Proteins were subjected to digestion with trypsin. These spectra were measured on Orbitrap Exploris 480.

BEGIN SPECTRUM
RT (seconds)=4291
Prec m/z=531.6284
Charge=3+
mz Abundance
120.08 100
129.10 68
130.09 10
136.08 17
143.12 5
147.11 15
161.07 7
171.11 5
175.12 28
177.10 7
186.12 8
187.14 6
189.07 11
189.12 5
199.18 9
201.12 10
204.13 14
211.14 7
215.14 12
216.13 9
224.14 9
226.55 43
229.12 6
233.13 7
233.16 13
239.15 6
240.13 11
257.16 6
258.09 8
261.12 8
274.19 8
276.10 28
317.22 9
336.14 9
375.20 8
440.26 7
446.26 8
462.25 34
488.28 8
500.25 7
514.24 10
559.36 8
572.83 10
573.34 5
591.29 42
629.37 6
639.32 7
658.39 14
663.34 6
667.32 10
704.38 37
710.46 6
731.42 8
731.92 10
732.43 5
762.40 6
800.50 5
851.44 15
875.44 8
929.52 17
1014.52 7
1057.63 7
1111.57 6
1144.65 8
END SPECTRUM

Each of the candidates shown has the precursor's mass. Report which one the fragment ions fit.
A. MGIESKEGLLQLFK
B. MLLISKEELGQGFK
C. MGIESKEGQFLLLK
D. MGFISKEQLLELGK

D
Matched b and y ions stand at 4 for A, 3 for B, 5 for C and 12 for D.

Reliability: confident, 99%
Peak assignments:
mz,ion
120.08,imm. F
129.10,y1-H2O
130.09,y1-NH3
147.11,y1
161.07,a2
186.12,y2-H2O
189.07,b2
204.13,y2
317.22,y3
336.14,b3
446.26,y4
572.83,y10(2+)
629.37,y11(2+)
731.42,y13(2+)
731.92,y13(2+) iso1
929.52,y8
1057.63,y9
1144.65,y10
Likely co-fragmented peptide: QKPMPYFLEGMVR [z=3] - y1 175.12, b2 257.16, y2 274.19, y4 462.25, y5 591.29, y6 704.38, y7 851.44